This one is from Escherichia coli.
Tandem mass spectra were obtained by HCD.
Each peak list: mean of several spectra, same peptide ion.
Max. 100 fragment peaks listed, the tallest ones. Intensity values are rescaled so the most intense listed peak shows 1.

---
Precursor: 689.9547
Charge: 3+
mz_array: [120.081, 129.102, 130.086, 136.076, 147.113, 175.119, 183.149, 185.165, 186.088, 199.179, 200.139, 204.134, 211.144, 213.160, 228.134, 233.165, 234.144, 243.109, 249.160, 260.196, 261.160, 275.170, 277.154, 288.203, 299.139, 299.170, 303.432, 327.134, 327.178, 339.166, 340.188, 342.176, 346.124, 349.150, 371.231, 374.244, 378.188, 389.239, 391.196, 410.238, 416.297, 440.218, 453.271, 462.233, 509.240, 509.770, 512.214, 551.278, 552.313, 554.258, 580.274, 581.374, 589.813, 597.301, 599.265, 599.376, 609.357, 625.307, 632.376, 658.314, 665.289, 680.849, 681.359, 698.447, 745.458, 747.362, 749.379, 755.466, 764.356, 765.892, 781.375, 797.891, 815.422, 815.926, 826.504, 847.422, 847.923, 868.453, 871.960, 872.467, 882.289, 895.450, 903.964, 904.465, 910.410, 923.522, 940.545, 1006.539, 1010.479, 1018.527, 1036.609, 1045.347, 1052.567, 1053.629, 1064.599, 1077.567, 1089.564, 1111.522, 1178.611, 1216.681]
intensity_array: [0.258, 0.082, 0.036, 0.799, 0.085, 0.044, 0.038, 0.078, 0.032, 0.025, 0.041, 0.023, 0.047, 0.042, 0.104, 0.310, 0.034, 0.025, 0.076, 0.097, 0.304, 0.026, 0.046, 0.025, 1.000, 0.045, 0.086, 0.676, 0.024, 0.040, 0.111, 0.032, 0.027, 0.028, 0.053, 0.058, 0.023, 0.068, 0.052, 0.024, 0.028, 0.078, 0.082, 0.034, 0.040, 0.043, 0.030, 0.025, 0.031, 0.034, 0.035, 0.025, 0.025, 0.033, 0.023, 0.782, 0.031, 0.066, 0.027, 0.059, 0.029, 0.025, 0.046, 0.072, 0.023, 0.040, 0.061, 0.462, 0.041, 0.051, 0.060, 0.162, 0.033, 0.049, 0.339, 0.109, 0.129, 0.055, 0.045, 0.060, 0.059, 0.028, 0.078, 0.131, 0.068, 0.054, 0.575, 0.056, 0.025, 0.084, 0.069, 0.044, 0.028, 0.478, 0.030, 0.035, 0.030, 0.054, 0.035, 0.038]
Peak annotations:
120.081 imm F
129.102 y1-H2O
130.086 y1-NH3
136.076 imm Y
147.113 y1
204.134 y2
275.170 y3
391.196 y7²⁺
551.278 y5
764.356 y7-NH3
781.375 y7
882.289 b7
910.410 y8
1045.347 b8
Candidates:
#1 HMM[Oxidation]M[Oxidation]DFGYLEETFEAGK	about even, 45%
#2 HM[Oxidation]MM[Oxidation]DFGYLEETFEAGK	less likely, 30%
#3 HM[Oxidation]M[Oxidation]MDFGYLEETFEAGK	less likely, 20%
The fragments leave the site open.
Protein: Succinate dehydrogenase cytochrome b556 subunit (sdhC, P69054) | Residues: 91-107 | Organism: Escherichia coli